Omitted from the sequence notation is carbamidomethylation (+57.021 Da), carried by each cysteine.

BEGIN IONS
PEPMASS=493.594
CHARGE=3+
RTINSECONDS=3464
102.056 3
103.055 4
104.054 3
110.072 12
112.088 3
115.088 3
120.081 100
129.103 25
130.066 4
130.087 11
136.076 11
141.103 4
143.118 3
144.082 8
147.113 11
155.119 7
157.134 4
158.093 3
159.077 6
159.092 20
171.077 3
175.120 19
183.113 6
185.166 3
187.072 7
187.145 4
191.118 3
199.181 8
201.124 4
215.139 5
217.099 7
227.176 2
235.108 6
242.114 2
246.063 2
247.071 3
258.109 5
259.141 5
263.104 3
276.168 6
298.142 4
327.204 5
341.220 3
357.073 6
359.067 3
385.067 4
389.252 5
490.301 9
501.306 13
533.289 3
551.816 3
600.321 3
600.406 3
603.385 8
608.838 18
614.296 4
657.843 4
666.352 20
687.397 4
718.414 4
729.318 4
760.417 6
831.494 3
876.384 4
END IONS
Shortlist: {"FDNDRLDLTITR": "99%"}
Intensity explained: 48%
Fragment assignments: 112.088 immonium R-17, 120.081 immonium F, 158.093 y_1-17, 175.120 y_1, 187.145 LT-28 internal, 215.139 LT internal, 235.108 a_2, 259.141 y_2-17, 263.104 b_2, 276.168 y_2, 389.252 y_3, 490.301 y_4, 551.816 y_9^2+, 600.321 y_10-17^2+, 603.385 y_5, 608.838 y_10^2+, 657.843 y_11-17^2+, 666.352 y_11^2+, 718.414 y_6, 831.494 y_7, 876.384 b_7

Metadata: Species in the dataset: Candidatus Kuenenia stuttgartensis and Candidatus Brocadia sapporoensis. Experimental condition: material: enrichment culture biomass. Proteolysis: trypsin. The fragmentation method was HCD, and the measurements were made on Q Exactive.